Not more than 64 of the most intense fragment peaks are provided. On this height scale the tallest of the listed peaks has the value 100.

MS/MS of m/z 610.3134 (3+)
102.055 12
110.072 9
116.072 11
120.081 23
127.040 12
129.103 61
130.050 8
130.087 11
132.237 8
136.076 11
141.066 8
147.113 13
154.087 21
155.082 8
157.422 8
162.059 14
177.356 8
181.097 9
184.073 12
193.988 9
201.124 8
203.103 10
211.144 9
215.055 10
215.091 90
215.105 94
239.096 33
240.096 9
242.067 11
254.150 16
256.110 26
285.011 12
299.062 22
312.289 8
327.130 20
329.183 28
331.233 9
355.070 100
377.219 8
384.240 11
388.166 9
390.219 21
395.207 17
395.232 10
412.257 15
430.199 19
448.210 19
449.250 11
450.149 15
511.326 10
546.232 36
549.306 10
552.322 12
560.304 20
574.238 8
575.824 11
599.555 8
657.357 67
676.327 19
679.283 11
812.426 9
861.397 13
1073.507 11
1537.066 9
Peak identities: [(147.113, "y1 +K"), (331.233, "y3 +LA"), (560.304, "y6 +GGD"), (657.357, "y7 +P"), (329.183, "y7^2"), (575.824, "y12^2"), (388.166, "b4"), (679.283, "b6 +YQ"), (1073.507, "b10"), (129.103, "y1-H2O"), (130.087, "y1-NH3"), (201.124, "y2-NH3"), (256.110, "b3-H2O"), (136.076, "Y immonium")]
Match: CGINYQPPTVVPGGDLAK
Confidence: probable

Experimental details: The biological material was derived from Arabidopsis thaliana. Recorded for this sample: strain: Col-0; material: leaf (rosette); genotype: wild type; time: 6 weeks; extract: TCA/acetone extract, SCX peptide enrichment. Digestion: trypsin. Acquired on Q Exactive HF-X.